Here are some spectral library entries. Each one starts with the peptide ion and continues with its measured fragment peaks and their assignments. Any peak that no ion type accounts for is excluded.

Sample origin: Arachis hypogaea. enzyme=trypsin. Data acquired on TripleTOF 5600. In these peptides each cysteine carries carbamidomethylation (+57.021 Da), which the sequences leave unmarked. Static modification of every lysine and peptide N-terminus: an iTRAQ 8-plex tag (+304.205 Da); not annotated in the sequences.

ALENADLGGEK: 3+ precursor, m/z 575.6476
376.247 78 b1
451.313 86 y1
461.334 19 a2
489.340 33 b2
562.340 21 y2-H2O
580.361 18 y2
618.371 32 b3
620.344 17 y3-NH3
694.398 100 y4
732.428 35 b4
807.492 31 y5
918.495 59 b6
Match probability: 0.99

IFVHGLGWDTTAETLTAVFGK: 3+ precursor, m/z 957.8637
110.072 45 Imm-H
390.297 18 a1
418.293 100 b1
429.755 27 b5 2+
451.323 29 y1
508.330 45 y2
514.816 22 b7 2+
565.372 45 b2
655.410 53 y3
664.438 41 b3
706.880 20 b10-H2O 2+
754.486 31 y4
757.418 17 b11-H2O 2+
801.502 45 b4
825.500 31 y5
866.454 32 b13 2+
907.965 21 b14-H2O 2+
926.551 43 y6
971.597 20 b6
1028.635 23 b7
1214.688 26 b8
1329.707 24 b9
Match probability: 0.99